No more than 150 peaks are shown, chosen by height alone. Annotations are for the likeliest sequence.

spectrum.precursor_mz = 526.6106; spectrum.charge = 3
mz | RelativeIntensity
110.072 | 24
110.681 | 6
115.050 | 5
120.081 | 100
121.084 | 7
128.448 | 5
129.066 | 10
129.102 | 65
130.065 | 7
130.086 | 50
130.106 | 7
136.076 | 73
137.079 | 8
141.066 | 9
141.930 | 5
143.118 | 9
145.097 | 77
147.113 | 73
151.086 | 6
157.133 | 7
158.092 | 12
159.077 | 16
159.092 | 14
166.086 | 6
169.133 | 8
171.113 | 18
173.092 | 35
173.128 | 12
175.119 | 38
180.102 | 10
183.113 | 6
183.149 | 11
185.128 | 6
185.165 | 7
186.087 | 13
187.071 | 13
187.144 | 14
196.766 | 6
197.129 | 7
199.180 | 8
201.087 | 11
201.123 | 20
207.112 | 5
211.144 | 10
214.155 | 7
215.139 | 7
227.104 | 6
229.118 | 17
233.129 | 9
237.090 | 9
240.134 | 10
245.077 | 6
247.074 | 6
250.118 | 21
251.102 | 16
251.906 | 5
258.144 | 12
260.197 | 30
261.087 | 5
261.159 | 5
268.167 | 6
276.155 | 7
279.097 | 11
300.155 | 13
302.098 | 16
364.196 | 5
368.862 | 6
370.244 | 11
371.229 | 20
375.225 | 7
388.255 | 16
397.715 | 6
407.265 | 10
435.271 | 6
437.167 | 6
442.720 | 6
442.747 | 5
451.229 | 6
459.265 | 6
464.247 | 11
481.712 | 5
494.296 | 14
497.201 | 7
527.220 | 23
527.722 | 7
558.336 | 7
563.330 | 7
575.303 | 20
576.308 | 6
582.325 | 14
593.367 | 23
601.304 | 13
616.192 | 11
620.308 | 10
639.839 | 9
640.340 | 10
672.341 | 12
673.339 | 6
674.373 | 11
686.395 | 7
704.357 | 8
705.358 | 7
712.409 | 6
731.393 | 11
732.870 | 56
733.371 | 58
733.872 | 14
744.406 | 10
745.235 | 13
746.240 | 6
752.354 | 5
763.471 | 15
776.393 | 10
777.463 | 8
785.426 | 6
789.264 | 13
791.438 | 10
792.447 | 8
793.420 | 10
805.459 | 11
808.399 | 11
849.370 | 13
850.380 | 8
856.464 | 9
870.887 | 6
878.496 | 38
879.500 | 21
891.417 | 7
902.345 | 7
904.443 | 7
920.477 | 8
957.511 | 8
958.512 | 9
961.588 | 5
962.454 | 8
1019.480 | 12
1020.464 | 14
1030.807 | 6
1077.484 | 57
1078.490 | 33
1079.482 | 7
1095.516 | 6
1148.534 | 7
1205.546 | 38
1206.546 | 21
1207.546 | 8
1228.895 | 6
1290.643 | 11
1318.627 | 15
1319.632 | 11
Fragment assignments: 147.113: y1 +K, 260.197: y2 +L, 388.255: y3 +Q, 731.393: y6 +DLD, 582.325: y9++ +YIR, 639.839: y10++ +D, 704.357: y11++ +E, 732.870: y12++ +G, 171.113: b2 +IG, 300.155: b3 +E, 962.454: b8, 1318.627: b11 +LDQ, 129.102: y1-H2O, 130.086: y1-NH3, 370.244: y3-H2O, 371.229: y3-NH3, 143.118: a2, 302.098: GED internal, 136.076: Imm-Y, 130.106: y1-H2O isotope, 137.079: Imm-Y isotope, 640.340: y10++ isotope, 733.371: y12++ isotope, 733.872: y12++ 2nd isotope, 1319.632: b11 isotope
Sequence: IGEDYIRDLDQLK, 0.99
Modifications: none
Monoisotopic mass: 1576.8097 Da
Error: +0.2 ppm
Backbone bonds with an ion: 9 of 12
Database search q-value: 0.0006
Protein: Alpha-1,4 glucan phosphorylase (sf1, A0A8C4HS23)
Observed mass: 1576.810 Da

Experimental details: The analysed material came from Dicentrarchus labrax. Sample conditions: material: liver; time: 85 days of feeding. Protease used: trypsin. Which instrument? Q Exactive.